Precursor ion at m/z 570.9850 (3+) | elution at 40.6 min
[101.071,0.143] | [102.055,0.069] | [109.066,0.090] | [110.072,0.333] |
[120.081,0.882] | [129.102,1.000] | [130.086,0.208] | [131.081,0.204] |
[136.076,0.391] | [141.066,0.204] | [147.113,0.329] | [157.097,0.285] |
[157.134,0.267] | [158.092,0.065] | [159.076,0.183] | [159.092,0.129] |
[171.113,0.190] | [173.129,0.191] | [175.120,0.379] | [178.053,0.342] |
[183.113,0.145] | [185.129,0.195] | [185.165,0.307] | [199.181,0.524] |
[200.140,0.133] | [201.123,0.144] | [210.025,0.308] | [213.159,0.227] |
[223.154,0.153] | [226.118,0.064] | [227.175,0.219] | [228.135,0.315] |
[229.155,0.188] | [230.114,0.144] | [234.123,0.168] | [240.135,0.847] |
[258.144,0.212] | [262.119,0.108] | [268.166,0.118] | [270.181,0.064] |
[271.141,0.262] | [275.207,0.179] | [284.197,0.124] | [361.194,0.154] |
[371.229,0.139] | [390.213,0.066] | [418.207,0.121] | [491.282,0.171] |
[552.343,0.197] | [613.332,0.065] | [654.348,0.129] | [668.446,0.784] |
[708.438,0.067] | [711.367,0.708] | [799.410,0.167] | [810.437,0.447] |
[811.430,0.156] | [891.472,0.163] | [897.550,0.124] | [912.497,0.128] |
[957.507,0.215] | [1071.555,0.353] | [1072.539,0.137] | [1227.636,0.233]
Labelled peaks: 147.113 -> y1, 275.207 -> y2, 491.282 -> y4, 654.348 -> y5, 711.367 -> y6, 810.437 -> y7, 957.507 -> y8, 1071.555 -> y9, 1227.636 -> y11, 159.076 -> b2, 258.144 -> b3, 371.229 -> b4, 129.102 -> y1-H2O, 130.086 -> y1-NH3, 141.066 -> b2-H2O, 240.135 -> b3-H2O, 131.081 -> a2, 270.181 -> internal IGV, 271.141 -> internal GVN, 284.197 -> internal LIG, 418.207 -> internal GVNF, 102.055 -> E immonium, 120.081 -> F immonium, 136.076 -> Y immonium
Best candidate: GTVLIGVNFVGYSEKK
Match probability: 0.99
Elemental formula: C79H127N19O23
Calculated mass: 1709.9352 Da
Precursor mass error: -1.2 ppm
Backbone bonds with an ion: 12 of 15
Source protein: Nuclear pore membrane glycoprotein 210-like (NUP210L, Q5VU65)
Residues: 863-878
Measured neutral mass: 1709.933 Da
Residues the ladder does not order: G1-T2, G6-V7, S13-E14

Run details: Sample origin: Homo sapiens. Proteolytic enzyme: trypsin. Fragmented by HCD.